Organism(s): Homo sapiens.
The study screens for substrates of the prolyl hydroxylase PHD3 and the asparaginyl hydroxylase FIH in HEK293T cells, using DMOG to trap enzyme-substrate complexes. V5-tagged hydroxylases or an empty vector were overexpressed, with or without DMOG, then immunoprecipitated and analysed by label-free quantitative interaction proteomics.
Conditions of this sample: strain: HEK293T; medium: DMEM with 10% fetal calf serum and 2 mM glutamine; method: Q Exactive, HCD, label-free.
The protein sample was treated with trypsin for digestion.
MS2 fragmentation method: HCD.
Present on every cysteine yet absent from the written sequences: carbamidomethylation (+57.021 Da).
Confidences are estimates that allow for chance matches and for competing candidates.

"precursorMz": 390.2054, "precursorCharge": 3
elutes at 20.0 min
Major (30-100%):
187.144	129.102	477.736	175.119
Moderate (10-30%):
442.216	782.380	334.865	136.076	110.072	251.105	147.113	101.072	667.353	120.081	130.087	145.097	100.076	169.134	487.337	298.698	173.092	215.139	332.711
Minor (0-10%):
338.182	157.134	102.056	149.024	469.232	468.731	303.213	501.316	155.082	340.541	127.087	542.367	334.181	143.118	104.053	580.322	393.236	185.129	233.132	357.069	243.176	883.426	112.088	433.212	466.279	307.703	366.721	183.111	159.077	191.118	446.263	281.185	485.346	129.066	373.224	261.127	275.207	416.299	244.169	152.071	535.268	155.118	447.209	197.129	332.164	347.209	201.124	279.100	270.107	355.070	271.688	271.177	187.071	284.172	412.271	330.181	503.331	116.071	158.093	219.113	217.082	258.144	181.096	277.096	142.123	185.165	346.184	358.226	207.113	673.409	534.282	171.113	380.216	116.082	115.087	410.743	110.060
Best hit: TLATDSNKYR [0.99]
Mods: none
Elemental formula: C49H81N15O18
Precursor mass error: +5.1 ppm
Bonds covered: 9 of 9
Taxon: Homo sapiens
Observed mass: 1167.594 Da
Peak assignments: 112.088 [imm. R-NH3], 136.076 [imm. Y], 158.093 [y1-NH3], 175.119 [y1], 187.144 [a2], 197.129 [b2-H2O], 215.139 [b2], 334.181 [y5^2], 338.182 [y2], 433.212 [y7-H2O^2], 442.216 [y7^2], 466.279 [y3], 468.731 [y8-H2O^2], 469.232 [y8-H2O^2 iso1], 477.736 [y8^2], 534.282 [y9^2], 580.322 [y4], 667.353 [y5], 782.380 [y6], 883.426 [y7]